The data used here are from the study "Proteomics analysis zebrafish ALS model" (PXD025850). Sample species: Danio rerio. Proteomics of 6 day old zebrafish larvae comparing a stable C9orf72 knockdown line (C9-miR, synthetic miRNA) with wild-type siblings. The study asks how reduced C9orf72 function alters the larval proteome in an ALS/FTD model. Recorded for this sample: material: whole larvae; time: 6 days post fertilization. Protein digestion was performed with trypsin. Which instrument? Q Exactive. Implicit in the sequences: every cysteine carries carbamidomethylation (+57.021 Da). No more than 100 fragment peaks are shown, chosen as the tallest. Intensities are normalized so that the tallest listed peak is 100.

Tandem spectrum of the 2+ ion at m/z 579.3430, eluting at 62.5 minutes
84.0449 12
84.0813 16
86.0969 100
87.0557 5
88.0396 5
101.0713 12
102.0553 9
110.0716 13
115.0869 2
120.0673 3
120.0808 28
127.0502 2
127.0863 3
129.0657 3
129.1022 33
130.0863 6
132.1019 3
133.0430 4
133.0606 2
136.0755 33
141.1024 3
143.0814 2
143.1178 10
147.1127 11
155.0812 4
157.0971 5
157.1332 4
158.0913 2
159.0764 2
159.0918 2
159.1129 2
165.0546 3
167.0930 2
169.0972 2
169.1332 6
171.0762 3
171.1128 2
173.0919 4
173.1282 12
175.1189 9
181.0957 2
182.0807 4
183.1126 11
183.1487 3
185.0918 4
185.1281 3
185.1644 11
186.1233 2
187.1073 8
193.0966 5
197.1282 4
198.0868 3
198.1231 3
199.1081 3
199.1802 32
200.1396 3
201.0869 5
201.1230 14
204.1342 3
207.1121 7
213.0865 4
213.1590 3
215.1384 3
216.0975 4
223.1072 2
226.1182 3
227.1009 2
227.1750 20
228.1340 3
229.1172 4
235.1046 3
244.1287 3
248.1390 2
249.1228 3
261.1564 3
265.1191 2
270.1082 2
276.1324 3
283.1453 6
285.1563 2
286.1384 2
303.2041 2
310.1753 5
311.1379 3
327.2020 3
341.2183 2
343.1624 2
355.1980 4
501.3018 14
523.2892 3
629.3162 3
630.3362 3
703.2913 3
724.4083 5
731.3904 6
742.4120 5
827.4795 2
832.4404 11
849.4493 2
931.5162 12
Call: LLVTTEPTGVK
Chance of being right: 0.98
Modified residues: none
Formula: C52H92N12O17
Calculated mass: 1156.6703 Da
Mass error: +1.0 ppm
Explained intensity: 42%
Cleavages seen: 6 of 10
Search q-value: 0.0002
Species: Danio rerio
Measured neutral mass: 1156.671 Da
Order not fixed by the main ion series: T5-E6, P7-T8, G9-V10
Assignments: 84.04 (Imm-E-H2O), 84.08 (Imm-K-NH3), 86.10 (Imm-L/I), 102.06 (Imm-E), 129.10 (y1-H2O), 130.09 (y1-NH3), 147.11 (y1), 199.18 (a2), 227.18 (b2), 303.20 (y3), 355.20 (internal-PTGV), 501.30 (y5), 731.39 (y7), 832.44 (y8), 931.52 (y9)